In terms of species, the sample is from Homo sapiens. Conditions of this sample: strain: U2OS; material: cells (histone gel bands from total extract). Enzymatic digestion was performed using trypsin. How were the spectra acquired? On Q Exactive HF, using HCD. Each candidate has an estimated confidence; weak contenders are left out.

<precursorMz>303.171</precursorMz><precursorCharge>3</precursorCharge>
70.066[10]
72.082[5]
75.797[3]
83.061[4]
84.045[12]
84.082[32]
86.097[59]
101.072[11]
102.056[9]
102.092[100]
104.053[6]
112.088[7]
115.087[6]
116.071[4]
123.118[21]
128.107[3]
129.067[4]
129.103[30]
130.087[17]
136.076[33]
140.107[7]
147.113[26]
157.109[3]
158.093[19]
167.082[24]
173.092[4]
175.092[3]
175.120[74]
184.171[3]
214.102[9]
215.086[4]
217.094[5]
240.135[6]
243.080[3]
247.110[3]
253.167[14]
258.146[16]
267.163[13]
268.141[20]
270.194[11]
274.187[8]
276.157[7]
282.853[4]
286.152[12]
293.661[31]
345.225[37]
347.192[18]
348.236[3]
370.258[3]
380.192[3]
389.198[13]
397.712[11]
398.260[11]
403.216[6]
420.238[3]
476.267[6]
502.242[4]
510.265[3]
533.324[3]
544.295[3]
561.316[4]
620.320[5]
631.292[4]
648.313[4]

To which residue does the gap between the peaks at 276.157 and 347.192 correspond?
The observed gap, 71.035, agrees with the residue mass of alanine (A), 71.037.

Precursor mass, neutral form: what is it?
Evaluating 3 × (m/z − 1.00728) gives 906.491 Da.

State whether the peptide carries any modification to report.
No, there is none to report.

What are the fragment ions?
y1+ +K: 147.113
y2+ +E: 276.157
y3+ +A: 347.192
y6++ +RQY: 397.712
b2+ +LR: 270.194
b4+ +QY: 561.316
y1-H2O+: 129.103
y1-NH3+: 130.087
y2-H2O+: 258.146
y6-NH3++: 389.198
b2-NH3+: 253.167
b4-NH3+: 544.295
a3+: 370.258
a4+: 533.324
E-H2O immonium: 84.045
K-NH3 immonium: 84.082
L/I immonium: 86.097
Q immonium: 101.072
E immonium: 102.056
R-NH3 immonium: 112.088
Y immonium: 136.076

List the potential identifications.
  LRQYAEK - very high

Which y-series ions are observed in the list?
y1, y2, y3 and y6.

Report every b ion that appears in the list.
b2 and b4.

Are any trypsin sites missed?
1, located after R2.

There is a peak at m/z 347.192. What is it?
m/z 347.192: y3+, the last 3 residues (AEK), charge 1+.